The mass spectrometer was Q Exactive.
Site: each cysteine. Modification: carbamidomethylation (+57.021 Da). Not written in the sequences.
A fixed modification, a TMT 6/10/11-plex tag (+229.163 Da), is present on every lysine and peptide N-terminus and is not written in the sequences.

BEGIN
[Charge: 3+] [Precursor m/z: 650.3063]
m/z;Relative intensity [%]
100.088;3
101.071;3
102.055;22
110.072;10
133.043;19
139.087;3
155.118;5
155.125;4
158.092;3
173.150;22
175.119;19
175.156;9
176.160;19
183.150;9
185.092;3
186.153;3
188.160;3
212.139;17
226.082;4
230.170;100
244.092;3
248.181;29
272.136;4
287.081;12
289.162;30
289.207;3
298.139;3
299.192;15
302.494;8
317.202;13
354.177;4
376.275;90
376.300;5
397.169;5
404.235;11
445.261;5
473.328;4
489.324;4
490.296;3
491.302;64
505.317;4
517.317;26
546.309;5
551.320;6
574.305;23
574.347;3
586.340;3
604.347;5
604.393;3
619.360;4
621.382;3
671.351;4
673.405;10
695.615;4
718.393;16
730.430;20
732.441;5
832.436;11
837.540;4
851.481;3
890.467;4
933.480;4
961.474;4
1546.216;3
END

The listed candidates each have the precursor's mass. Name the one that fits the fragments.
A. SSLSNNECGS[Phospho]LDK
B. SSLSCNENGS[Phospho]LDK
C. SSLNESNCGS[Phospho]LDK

Option A: SSLSNNECGS[Phospho]LDK. A count of matched b and y ions gives 9 for A, 7 for B and 7 for C.

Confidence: very strong
Fragment ions: y1 +K = 376.275; y2 +D = 491.302; b1 +S = 317.202; b2 +S = 404.235; b3 +L = 517.317; b4 +S = 604.347; b5 +N = 718.393; b6 +N = 832.436; b7 +E = 961.474; y4-H3PO4 = 673.405; y5-H3PO4 = 730.430; y6-H3PO4 = 890.467; b4-H2O = 586.340; a1 = 289.207; a3 = 489.324; a7 = 933.480; E immonium = 102.055; C(cam) immonium = 133.043; cleaved tag = 230.170